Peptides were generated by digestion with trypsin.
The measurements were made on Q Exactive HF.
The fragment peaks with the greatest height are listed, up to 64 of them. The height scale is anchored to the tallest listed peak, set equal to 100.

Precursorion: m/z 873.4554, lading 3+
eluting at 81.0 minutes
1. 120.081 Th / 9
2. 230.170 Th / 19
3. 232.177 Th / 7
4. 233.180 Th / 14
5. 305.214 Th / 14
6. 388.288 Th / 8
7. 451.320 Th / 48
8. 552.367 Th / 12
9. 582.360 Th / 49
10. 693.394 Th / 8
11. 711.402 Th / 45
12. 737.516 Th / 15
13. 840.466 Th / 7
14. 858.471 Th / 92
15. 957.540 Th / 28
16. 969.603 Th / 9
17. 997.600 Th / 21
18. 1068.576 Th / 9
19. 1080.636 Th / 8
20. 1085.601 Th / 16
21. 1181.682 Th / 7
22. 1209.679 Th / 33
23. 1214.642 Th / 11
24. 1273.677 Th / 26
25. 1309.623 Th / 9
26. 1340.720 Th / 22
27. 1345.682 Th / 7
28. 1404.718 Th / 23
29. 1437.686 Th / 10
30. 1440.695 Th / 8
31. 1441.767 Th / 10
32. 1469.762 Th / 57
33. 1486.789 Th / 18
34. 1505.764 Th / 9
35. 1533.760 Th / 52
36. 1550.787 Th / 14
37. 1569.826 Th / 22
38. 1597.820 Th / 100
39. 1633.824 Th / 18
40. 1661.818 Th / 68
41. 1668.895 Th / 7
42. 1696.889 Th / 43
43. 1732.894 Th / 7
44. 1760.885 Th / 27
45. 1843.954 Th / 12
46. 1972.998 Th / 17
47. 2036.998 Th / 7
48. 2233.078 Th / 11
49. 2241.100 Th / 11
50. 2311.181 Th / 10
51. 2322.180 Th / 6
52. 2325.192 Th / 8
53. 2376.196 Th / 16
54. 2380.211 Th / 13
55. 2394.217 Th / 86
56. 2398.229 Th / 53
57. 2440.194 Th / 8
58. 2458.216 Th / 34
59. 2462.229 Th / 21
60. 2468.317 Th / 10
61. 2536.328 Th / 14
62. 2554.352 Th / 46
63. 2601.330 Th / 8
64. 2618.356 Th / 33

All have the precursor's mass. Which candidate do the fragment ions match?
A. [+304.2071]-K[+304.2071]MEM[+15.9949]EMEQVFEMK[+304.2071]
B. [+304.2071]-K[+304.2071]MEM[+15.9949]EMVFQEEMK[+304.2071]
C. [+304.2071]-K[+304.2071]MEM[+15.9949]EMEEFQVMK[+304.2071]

Answer A: [+304.2071]-K[+304.2071]MEM[+15.9949]EMEQVFEMK[+304.2071].

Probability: 98%
Assigned peaks: 1597.820 [b8-CH4SO], 858.471 [y4], 1661.818 [b8], 1469.762 [b7-CH4SO], 1533.760 [b7], 582.360 [y2], 451.320 [y1], 711.402 [y3], 1696.889 [b9-CH4SO], 2618.356 [prec], 1209.679 [b5-CH4SO], 957.540 [y5], 1760.885 [b9], 1273.677 [b5], 1404.718 [b6], 1340.720 [b6-CH4SO], 997.600 [b3], 1633.824 [a8], 1972.998 [b11-CH4SO], 1085.601 [y6], 737.516 [b1], 305.214 [whole tag], 1843.954 [b10-CH4SO], 1214.642 [y7], 1505.764 [a7], 1068.576 [y6-NH3], 969.603 [a3], 120.081 [imm. F], 693.394 [y3-H2O], 1080.636 [b4-CH4SO], 1345.682 [y8], 840.466 [y4-H2O], 2036.998 [b11], 1732.894 [a9]